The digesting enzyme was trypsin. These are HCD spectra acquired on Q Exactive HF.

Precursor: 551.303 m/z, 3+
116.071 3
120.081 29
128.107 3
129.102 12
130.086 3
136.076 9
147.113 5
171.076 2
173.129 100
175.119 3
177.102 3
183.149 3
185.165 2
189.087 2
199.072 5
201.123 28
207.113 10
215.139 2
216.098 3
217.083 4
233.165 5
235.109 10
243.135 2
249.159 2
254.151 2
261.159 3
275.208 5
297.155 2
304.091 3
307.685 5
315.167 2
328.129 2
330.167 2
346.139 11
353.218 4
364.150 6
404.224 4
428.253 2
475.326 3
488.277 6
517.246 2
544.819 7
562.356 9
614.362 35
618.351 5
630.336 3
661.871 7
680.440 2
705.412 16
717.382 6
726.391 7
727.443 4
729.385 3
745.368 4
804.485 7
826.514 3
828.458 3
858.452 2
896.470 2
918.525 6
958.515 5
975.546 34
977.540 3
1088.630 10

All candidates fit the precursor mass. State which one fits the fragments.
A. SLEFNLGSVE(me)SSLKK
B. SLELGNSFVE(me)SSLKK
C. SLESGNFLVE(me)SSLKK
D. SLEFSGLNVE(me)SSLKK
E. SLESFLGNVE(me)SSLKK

The answer is E, SLESFLGNVE(me)SSLKK. The b and y ion matches total 10 for A, 10 for B, 11 for C, 13 for D and 16 for E.

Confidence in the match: strong, 90%
Annotated peaks: 147.113 is y(1), 275.208 is y(2), 475.326 is y(4), 562.356 is y(5), 705.412 is y(6), 804.485 is y(7), 918.525 is y(8), 975.546 is y(9), 488.277 is y(9)++, 1088.630 is y(10), 544.819 is y(10)++, 618.351 is y(11)++, 661.871 is y(12)++, 726.391 is y(13)++, 201.123 is b(2), 330.167 is b(3), 129.102 is y(1)-H2O, 130.086 is y(1)-NH3, 958.515 is y(9)-NH3, 717.382 is y(13)-H2O++, 173.129 is a(2), 189.087 is int ES-CO, 199.072 is int ES-H2O, 207.113 is int SF-CO, 215.139 is int LE-CO, 217.083 is int ES, 233.165 is int FL-CO, 235.109 is int SF, 243.135 is int LE, 261.159 is int FL, 346.139 is int ESF-H2O, 364.150 is int ESF, 120.081 is immonium F